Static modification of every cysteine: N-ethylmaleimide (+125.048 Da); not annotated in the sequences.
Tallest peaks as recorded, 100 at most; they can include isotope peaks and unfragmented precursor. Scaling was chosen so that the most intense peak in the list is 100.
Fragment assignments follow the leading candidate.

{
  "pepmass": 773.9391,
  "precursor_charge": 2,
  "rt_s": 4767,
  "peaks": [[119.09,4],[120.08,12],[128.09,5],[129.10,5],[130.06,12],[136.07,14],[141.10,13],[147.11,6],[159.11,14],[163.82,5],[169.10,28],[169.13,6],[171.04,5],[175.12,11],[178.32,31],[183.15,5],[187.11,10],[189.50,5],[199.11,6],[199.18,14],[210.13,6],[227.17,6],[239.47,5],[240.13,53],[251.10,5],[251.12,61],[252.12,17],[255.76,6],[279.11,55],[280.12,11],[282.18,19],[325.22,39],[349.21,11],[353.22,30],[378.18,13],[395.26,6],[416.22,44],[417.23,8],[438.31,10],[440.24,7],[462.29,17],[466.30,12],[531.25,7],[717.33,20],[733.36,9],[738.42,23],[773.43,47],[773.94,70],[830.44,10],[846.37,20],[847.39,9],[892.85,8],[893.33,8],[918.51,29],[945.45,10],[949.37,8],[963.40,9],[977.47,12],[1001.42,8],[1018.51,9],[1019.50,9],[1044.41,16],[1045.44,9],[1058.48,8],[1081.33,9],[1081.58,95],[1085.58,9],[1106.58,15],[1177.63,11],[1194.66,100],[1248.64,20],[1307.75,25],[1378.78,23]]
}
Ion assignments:
* 147.11 = y1 +K
* 349.21 = y3 +TT
* 462.29 = y4 +L
* 918.51 = y8
* 1081.58 = y9 +Y
* 1194.66 = y10 +I
* 1307.75 = y11 +I
* 1378.78 = y12 +A
* 738.42 = y13^2 +P
* 169.10 = b2 +AP
* 240.13 = b3 +A
* 353.22 = b4 +I
* 466.30 = b5 +I
* 1085.58 = b10
* 129.10 = y1-H2O
* 1177.63 = y10-NH3
* 141.10 = a2
* 325.22 = a4
* 438.31 = a5
* 773.94 = precursor^2
* 199.18 = internal II-CO
* 227.17 = internal II
* 282.18 = internal PAI
* 395.26 = internal PAII
* 136.07 = Imm-Y
Candidate: APAIIYDELVLTTK
Match probability: 99%
Modified residues: none
Elemental formula: C72H119N15O22
Calculated monoisotopic mass: 1545.8654 Da
Mass error: -1.1 ppm
Cleavages seen: 9 of 13
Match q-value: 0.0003
Measured neutral mass: 1545.864 Da
Stretches of unproven order: D7-V10

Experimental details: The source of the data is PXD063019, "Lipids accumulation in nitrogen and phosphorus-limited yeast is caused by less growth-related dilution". Organisms in this study: Yarrowia lipolytica and Rhodotorula toruloides. Conditions of this sample: strain: IFO0880; material: cells; method: label-free data-dependent acquisition, Orbitrap Fusion Lumos. Proteins were subjected to digestion with trypsin. Ions fragmented via HCD.